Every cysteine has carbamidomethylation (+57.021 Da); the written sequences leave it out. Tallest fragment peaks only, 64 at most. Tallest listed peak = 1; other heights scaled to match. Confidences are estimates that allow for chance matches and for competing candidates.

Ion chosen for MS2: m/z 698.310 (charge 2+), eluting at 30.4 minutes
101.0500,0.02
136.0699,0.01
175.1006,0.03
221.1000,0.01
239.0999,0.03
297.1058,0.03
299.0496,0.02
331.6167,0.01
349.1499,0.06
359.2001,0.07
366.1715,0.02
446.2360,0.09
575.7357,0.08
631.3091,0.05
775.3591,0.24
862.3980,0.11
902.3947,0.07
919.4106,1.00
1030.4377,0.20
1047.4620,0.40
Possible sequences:
* YGQQGSGSGQSPSR (almost certain, 99%)
Mods: none; Formula: C55H86N20O23; Calculated monoisotopic mass: 1394.6175 Da; Intensity explained: 90%; Bonds covered: 7 of 13; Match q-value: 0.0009; Protein match: Hornerin (HRNR, Q86YZ3); Residues whose order the peaks leave open: Y1-Q3, G7-S8, G9-Q10, P12-R14
Fragment ions: [(349.1499, "b3"), (359.2001, "y3"), (446.2360, "y4"), (631.3091, "y6"), (775.3591, "y8"), (862.3980, "y9"), (902.3947, "y10-NH3"), (919.4106, "y10"), (1030.4377, "y11-NH3"), (1047.4620, "y11")]

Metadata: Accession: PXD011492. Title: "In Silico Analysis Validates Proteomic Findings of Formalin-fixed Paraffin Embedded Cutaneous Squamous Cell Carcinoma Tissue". This sample is of Homo sapiens origin. The study profiles the proteome of cutaneous squamous cell carcinoma against normal skin using formalin-fixed paraffin-embedded, laser-capture microdissected tissue. Tumor and matched normal skin from the same patients were analysed by label-free LC-MS/MS, and the altered proteins were checked against public protein and gene expression databases. Recorded for this sample: material: skin tissue, formalin-fixed paraffin-embedded, laser-capture microdissected; clinical group: normal skin. Proteins were subjected to digestion with trypsin. Tandem mass spectra were obtained on LTQ Orbitrap.